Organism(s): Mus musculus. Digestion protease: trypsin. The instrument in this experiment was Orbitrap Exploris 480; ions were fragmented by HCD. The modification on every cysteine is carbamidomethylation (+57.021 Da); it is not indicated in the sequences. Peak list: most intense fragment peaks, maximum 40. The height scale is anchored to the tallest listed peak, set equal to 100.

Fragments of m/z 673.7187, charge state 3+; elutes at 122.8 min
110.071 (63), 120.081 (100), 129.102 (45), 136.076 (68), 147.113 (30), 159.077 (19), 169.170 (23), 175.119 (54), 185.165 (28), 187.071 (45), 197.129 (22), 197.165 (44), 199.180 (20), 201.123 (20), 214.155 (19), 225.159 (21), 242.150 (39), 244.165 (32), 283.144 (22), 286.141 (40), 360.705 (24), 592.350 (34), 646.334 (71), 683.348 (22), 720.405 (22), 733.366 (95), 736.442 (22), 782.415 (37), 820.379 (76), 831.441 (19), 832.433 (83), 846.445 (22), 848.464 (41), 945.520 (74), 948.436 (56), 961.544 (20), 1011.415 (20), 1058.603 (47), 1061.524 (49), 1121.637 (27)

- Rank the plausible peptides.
  QLGPPVQQIILVSPMGVSR
Confidence: 98%
Not ruled out: none close

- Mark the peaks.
  y7 (733.366), y8 (832.433), y9 (945.520), y6 (646.334), y1 (175.119), y10 (1058.603), b8 (848.464), b2 (242.150), b6 (592.350), b7 (720.405), b9 (961.544), a2 (214.155), b8-NH3 (831.441)

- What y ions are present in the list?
  y1, y6, y7, y8, y9 and y10.

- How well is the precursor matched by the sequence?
  Since the calculated m/z is 673.7188, the error works out to -0.2 ppm.